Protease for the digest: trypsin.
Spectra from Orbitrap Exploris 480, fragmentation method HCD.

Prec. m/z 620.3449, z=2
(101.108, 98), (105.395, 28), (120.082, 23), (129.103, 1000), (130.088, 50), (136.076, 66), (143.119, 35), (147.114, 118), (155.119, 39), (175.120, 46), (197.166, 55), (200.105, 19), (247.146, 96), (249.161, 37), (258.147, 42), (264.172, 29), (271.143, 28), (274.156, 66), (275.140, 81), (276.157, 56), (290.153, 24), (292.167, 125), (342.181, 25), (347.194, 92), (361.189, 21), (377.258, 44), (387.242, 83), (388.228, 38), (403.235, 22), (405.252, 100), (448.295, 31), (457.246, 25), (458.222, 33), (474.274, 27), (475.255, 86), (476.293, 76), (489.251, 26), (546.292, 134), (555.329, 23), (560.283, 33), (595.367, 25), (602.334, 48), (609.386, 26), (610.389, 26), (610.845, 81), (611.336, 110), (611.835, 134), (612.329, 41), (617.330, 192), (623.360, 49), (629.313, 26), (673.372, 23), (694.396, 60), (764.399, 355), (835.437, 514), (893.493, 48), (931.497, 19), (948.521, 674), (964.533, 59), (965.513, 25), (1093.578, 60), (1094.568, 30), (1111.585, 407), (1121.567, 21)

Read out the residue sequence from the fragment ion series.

The precursor, m/z 620.3449 with charge state 2+, has neutral mass 1238.675 Da.

Series: y; read from: C-terminus; start: water plus a proton (19.018):
y1 147.114: +128.096 = K
y2 276.157: +129.043 = E
y3 347.194: +71.037 = A
y4 475.255: +128.061 = Q
y5 546.292: +71.037 = A
y6 617.330: +71.038 = A
y7 764.399: +147.069 = F
y8 835.437: +71.038 = A
y9 948.521: +113.084 = L/I
y10 1111.585: +163.064 = Y
Delta (MH+ - last y): 128.10 = K

b-ion series, N-terminus onward, starting at 1.007 (a proton):
b2 292.167: +291.160 = a gap consistent with K + Y
b3 405.252: +113.085 = L/I
b4 476.293: +71.041 = A
b5 623.360: +147.067 = F
b6 694.396: +71.036 = A
b8 893.493: +199.097 = a gap consistent with A + Q
b9 964.533: +71.040 = A
b10 1093.578: +129.045 = E
Difference between MH+ less water and the last b ion: 128.09 = K

The assignment is KYLAFAAQAEK, and calculation gives its mass as 1238.666 Da. The mass differences alone cannot distinguish L from I.

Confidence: 99%
Fragment assignments:
- 147.114: y1
- 276.157: y2
- 347.194: y3
- 475.255: y4
- 546.292: y5
- 617.330: y6
- 764.399: y7
- 835.437: y8
- 948.521: y9
- 1111.585: y10
- 292.167: b2
- 405.252: b3
- 476.293: b4
- 623.360: b5
- 694.396: b6
- 893.493: b8
- 964.533: b9
- 1093.578: b10
- 129.103: y1-H2O
- 130.088: y1-NH3
- 258.147: y2-H2O
- 457.246: y4-H2O
- 931.497: y9-NH3
- 1094.568: y10-NH3
- 274.156: b2-H2O
- 275.140: b2-NH3
- 387.242: b3-H2O
- 388.228: b3-NH3
- 101.108: a1
- 264.172: a2
- 377.258: a3
- 448.295: a4
- 595.367: a5
- 611.336: p-H2O^2+
- 611.835: p-NH3^2+
- 200.105: int(AQ)
- 271.143: int(AAQ)
- 290.153: int(AFA)
- 342.181: int(AAQA)
- 361.189: int(AFAA)
- 403.235: int(LAFA)
- 120.082: immonium F
- 136.076: immonium Y